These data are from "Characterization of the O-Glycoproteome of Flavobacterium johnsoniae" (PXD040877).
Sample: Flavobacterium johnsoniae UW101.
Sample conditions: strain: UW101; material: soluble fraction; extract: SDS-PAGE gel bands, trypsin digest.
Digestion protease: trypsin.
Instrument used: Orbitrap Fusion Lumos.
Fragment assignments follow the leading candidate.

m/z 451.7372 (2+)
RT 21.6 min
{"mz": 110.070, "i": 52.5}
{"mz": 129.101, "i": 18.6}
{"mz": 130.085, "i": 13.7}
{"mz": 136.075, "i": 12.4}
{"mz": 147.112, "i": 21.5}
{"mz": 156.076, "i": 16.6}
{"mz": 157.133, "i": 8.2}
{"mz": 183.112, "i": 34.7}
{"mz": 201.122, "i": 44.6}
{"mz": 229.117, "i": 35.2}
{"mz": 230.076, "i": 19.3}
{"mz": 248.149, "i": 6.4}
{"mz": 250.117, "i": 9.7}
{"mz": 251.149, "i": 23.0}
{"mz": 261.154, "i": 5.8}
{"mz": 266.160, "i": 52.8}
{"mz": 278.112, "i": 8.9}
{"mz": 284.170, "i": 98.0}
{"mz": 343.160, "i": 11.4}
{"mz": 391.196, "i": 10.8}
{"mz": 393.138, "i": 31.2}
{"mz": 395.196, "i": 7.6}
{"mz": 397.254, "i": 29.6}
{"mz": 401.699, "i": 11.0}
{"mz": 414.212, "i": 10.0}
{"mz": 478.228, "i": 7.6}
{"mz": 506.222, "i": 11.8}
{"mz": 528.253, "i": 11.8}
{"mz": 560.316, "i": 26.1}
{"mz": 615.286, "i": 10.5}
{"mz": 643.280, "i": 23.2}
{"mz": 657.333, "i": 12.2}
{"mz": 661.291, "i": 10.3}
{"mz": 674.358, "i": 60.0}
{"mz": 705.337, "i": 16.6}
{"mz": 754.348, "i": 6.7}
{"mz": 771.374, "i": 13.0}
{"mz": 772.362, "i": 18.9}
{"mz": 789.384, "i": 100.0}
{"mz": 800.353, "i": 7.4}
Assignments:
110.070	H immonium
129.101	y1-H2O
130.085	y1-NH3
136.075	Y immonium
147.112	y1
201.122	a2
229.117	b2
230.076	int(DN)
250.117	int(NY-CO)
251.149	int(LH)
266.160	y2-H2O
278.112	int(NY)
284.170	y2
343.160	b3
391.196	int(NYL)
393.138	int(DNY)
395.196	y6 2+
397.254	y3
414.212	int(YLH)
478.228	a4
506.222	b4
528.253	int(NYLH)
560.316	y4
657.333	y5-NH3
674.358	y5
771.374	y6-H2O
772.362	y6-NH3
789.384	y6
Sequence: LDNYLHK 0.99
Monoisotopic mass: 901.4658 Da
Precursor mass error: -6.6 ppm
Protein: DNA topoisomerase (ATP-hydrolyzing) (Fjoh_2473, A5FH12)
Protein's organism: Flavobacterium johnsoniae